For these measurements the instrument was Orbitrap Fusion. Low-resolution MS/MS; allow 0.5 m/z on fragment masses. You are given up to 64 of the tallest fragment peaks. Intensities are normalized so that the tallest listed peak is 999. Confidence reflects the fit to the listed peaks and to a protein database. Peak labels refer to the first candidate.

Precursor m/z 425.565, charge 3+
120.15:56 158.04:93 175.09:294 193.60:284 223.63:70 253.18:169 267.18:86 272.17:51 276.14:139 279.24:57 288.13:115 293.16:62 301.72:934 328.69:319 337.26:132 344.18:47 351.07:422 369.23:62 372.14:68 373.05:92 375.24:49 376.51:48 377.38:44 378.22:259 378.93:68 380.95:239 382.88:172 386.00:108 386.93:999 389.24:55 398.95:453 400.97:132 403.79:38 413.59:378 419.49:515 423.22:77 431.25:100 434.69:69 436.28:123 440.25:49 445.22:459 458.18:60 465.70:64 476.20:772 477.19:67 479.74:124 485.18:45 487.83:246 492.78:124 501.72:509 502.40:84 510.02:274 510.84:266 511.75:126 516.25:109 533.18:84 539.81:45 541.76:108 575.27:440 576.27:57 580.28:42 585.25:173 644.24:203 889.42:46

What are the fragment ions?
120.15 (immonium F); 158.04 (y1-NH3); 175.09 (y1); 193.60 (b1²⁺); 267.18 (b2²⁺); 279.24 (y5-H2O²⁺); 288.13 (y2 or y5²⁺); 301.72 (b3-H3PO4²⁺); 351.07 (b4-H3PO4²⁺ or b3²⁺); 389.24 (y3); 419.49 (precursor-H2O³⁺); 434.69 (b5-H2O²⁺); 436.28 (y7-H2O²⁺); 445.22 (y7²⁺ or b6-H3PO4²⁺); 458.18 (y4-H2O); 476.20 (y4); 477.19 (y4 13C); 501.72 (b7-H3PO4²⁺); 516.25 (b2-NH3); 533.18 (b2); 541.76 (b7-H2O²⁺); 575.27 (y5); 576.27 (y5 13C); 644.24 (y6-H3PO4)

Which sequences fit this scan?
#1 [+229.1629]-RFS[+79.9663]VSTLR	almost certain

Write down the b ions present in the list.
b1 and b2.